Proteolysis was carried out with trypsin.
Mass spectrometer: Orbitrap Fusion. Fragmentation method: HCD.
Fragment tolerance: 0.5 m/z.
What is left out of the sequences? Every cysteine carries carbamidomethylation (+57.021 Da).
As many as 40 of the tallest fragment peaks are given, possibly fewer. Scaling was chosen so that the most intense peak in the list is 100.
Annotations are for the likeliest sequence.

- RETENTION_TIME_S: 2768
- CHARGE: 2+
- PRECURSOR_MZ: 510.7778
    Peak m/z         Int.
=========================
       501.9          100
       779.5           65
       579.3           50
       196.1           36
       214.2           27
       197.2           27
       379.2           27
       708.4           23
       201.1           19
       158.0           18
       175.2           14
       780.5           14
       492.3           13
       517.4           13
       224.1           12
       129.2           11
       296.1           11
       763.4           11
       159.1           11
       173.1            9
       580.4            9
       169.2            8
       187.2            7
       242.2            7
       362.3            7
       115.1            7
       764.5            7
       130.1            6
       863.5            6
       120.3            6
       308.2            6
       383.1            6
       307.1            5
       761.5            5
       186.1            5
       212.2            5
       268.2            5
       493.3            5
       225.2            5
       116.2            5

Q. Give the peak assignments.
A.
m/z 175.2: y1+ +R
m/z 379.2: y3+ +GF
m/z 492.3: y4+ +I
m/z 579.3: y5+ +S
m/z 708.4: y6+ +E
m/z 779.5: y7+ +A
m/z 242.2: b2+ +QI
m/z 158.0: y1-NH3+
m/z 362.3: y3-NH3+
m/z 761.5: y7-H2O+
m/z 224.1: b2-H2O+
m/z 296.1: b3-NH3+
m/z 214.2: a2+
m/z 501.9: precursor-H2O++
m/z 493.3: y4+ isotope
m/z 580.4: y5+ isotope
m/z 780.5: y7+ isotope

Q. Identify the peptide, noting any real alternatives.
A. QIAESIGFR, very strong, 99%

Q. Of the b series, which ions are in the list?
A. b2.

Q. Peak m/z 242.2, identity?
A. Ion: b2+. m/z: 242.2. Corresponds to the first 2 residues (QI), charge 1+.